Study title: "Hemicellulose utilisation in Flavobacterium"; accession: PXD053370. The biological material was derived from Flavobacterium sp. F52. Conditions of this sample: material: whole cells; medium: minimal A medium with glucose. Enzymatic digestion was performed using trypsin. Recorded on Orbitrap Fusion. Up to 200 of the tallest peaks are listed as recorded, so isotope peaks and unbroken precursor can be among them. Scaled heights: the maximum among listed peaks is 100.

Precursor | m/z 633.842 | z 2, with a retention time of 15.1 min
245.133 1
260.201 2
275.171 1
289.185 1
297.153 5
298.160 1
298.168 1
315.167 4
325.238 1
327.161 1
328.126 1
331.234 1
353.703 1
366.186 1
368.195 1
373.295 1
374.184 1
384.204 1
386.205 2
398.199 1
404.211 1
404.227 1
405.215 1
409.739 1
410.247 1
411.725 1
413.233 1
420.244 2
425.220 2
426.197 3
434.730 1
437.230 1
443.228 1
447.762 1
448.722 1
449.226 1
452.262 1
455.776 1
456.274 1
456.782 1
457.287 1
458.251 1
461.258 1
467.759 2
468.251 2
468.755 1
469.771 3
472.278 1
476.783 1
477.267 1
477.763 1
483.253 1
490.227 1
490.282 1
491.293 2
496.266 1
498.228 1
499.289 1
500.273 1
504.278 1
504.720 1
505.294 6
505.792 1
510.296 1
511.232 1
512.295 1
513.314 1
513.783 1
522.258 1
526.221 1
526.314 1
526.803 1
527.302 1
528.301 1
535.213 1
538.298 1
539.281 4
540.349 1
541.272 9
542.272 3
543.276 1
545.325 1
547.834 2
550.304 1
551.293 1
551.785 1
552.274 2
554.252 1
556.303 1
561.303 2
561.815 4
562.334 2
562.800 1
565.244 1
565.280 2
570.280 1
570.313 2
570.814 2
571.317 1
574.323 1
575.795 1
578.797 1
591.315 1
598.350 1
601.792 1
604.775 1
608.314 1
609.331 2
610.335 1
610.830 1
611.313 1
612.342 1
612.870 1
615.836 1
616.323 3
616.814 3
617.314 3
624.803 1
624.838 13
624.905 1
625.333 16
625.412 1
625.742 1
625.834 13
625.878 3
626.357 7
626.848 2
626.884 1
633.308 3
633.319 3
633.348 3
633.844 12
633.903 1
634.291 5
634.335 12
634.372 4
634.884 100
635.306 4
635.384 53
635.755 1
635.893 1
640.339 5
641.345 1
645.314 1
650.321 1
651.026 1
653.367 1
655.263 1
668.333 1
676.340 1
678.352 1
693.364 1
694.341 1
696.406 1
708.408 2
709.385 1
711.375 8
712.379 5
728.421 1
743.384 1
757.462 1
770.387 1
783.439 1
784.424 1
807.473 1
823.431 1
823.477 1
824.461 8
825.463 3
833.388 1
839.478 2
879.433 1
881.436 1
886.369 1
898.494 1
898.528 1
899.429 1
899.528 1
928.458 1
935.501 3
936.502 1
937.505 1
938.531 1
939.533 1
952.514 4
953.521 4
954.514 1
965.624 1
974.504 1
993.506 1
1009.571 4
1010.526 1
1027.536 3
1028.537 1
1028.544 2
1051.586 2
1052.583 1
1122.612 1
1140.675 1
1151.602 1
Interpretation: QSVQLAVHEQK (near certain)
Mods: none
Calculated monoisotopic mass: 1265.6728 Da
Share of listed intensity explained: 31%
Precursor neutral mass: 1265.669 Da
Assigned peaks: 275.171 y2, 404.211 y3, 541.272 y4, 640.339 y5, 711.375 y6, 824.461 y7, 952.514 y8, 1051.586 y9, 315.167 b3, 443.228 b4, 556.303 b5, 386.205 y3-H2O, 693.364 y6-H2O, 694.341 y6-NH3, 404.227 y7-NH3 2+, 935.501 y8-NH3, 467.759 y8-H2O 2+, 468.251 y8-NH3 2+, 561.303 y10-NH3 2+, 297.153 b3-H2O, 425.220 b4-H2O, 426.197 b4-NH3, 538.298 b5-H2O, 539.281 b5-NH3, 609.331 b6-H2O, 708.408 b7-H2O, 709.385 b7-NH3, 974.504 b9-H2O, 551.785 b10-H2O 2+, 552.274 b10-NH3 2+, 624.838 precursor-H2O 2+, 625.333 precursor-NH3 2+, 633.844 precursor 2+, 298.160 b3-H2O M+1, 468.755 y8-NH3 2+ M+1, 542.272 y4 M+1, 543.276 y4 M+2, 610.335 b6-H2O M+1, 625.834 precursor-NH3 2+ M+1, 641.345 y5 M+1, 712.379 y6 M+1, 825.463 y7 M+1, 936.502 y8-NH3 M+1, 937.505 y8-NH3 M+2, 953.521 y8 M+1, 1052.583 y9 M+1